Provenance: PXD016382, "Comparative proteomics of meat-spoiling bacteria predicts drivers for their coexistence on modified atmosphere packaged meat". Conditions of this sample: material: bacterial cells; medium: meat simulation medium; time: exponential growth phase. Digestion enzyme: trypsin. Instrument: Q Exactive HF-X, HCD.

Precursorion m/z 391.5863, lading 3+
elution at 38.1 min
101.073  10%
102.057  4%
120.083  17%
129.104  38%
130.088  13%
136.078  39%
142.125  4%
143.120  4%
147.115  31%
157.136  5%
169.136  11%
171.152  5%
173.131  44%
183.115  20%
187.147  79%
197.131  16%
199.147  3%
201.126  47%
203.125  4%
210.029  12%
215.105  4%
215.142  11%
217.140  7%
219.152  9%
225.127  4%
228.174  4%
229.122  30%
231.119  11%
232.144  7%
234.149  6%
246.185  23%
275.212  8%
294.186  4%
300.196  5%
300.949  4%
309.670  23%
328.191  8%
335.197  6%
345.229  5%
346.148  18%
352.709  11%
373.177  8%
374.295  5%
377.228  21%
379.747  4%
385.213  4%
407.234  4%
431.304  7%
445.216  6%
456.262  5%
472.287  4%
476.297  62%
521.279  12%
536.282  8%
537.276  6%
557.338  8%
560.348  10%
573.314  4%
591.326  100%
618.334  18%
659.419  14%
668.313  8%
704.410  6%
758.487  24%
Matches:
  TITVVVEGVKK, 0.99
Molecular formula: C53H97N13O16 | Monoisotopic mass: 1171.7176 Da | Precursor error: +16.6 ppm | Intensity explained: 29% | Bond coverage: 7 of 10 | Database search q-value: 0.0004 | Organism: Brochothrix thermosphacta | Precursor neutral mass: 1171.737 Da | Order not shown by the fragments: T1-I2, T3-V4, G8-V9
Labelled peaks: 147.12 y1, 275.21 y2, 431.30 y4, 560.35 y5, 659.42 y6, 758.49 y7, 379.75 y7²⁺, 215.14 b2, 129.10 y1-H2O, 130.09 y1-NH3, 197.13 b2-H2O, 187.15 a2, 300.20 TVV internal, 328.19 VVE internal, 385.21 VVEG internal, 102.06 imm E